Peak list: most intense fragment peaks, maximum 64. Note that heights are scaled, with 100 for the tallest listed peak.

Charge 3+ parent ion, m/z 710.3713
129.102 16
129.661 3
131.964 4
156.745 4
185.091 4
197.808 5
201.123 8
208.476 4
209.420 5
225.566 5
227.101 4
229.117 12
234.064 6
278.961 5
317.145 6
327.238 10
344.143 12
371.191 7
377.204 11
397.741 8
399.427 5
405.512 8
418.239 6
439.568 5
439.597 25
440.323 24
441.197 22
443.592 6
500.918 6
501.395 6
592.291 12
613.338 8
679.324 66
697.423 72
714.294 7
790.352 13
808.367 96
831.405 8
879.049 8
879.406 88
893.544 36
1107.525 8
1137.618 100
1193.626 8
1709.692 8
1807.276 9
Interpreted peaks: {"y1-H2O": 129.10, "internal VE-CO": 201.12, "internal EP": 227.10, "internal VE": 229.12, "internal SQT": 317.15, "b3": 327.24, "internal VED": 344.14, "internal IQE": 371.19, "y3": 377.20, "b7++": 397.74, "b4": 440.32, "internal PVED": 441.20, "y5": 592.29, "y6": 679.32, "b6": 697.42, "y7-H2O": 790.35, "y7": 808.37, "y8": 879.41, "b8": 893.54, "y10": 1107.53, "b10": 1137.62}
Peptide call: KVVIQEPVEDLAESSQTEK
Confidence: confident
Other contenders: none in contention
PTMs: none | Molecular formula: C91H153N23O35 | Monoisotopic mass: 2128.0899 Da | Matched intensity: 79% | Backbone bonds with an ion: 12 of 18 | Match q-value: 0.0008 | Neutral mass: 2128.092 Da

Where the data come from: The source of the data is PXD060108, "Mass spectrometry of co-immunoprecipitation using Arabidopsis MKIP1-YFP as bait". The sample was prepared from Arabidopsis thaliana. Enzyme used for proteolysis: trypsin. The experiment used Q Exactive as its mass spectrometer. Peaks come from MaxQuant's processed lists, in which most multiply charged fragments are given as 1+.